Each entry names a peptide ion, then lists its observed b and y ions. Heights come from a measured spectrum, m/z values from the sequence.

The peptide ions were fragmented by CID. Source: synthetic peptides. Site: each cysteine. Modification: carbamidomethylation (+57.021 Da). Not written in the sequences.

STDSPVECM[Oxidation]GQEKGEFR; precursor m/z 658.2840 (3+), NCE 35
189.09 1 b2
226.12 1 y3(2+)
304.11 3 b3
318.68 1 y5(2+)
322.19 5 y2
383.20 1 y6(2+)
391.15 12 b4
447.23 1 y7(2+)
451.23 1 y3
475.74 3 y8(2+)
488.20 1 b5
508.25 2 y4
549.26 2 y9(2+)
587.27 2 b6
629.27 8 y10(2+)
693.79 13 y11(2+)
716.31 2 b7
733.30 1 b13(2+)
743.33 7 y12(2+)
761.81 1 b14(2+)
765.39 1 y6
791.85 100 y13(2+)
826.33 4 b15(2+)
835.37 36 y14(2+)
876.34 1 b8
892.88 86 y15(2+)
893.45 86 y7
943.41 1 y16(2+)
950.47 1 y8
1023.38 1 b9
1080.40 1 b10
1097.50 1 y9
1208.46 1 b11
1337.50 1 b12

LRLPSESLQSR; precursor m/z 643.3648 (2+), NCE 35
262.15 3 y2
270.19 24 b2
284.18 1 b5(2+)
360.19 1 y6(2+)
383.28 11 b3
390.21 5 y3
392.22 1 b7(2+)
403.70 1 y7(2+)
448.76 2 b8(2+)
452.23 10 y8(2+)
480.33 1 b4
503.29 6 y4
508.77 7 y9(2+)
512.79 1 b9(2+)
556.31 3 b10(2+)
567.36 5 b5
586.82 9 y10(2+)
590.33 48 y5
696.40 34 b6
719.37 6 y6
783.44 10 b7
806.40 13 y7
896.52 18 b8
903.45 100 y8
1016.54 56 y9
1024.58 19 b9
1111.61 10 b10
1172.64 1 y10

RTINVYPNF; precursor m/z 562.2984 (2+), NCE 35
166.09 1 y1
243.15 1 b4(2+)
258.16 1 b2
280.13 2 y2
292.68 1 b5(2+)
371.24 1 b3
374.21 2 b6(2+)
377.18 78 y3
422.74 2 b7(2+)
479.76 4 b8(2+)
485.28 2 b4
540.25 45 y4
584.35 41 b5
639.31 1 y5
747.41 100 b6
753.36 1 y6
844.47 1 b7
866.44 1 y7
958.51 5 b8
967.49 1 y8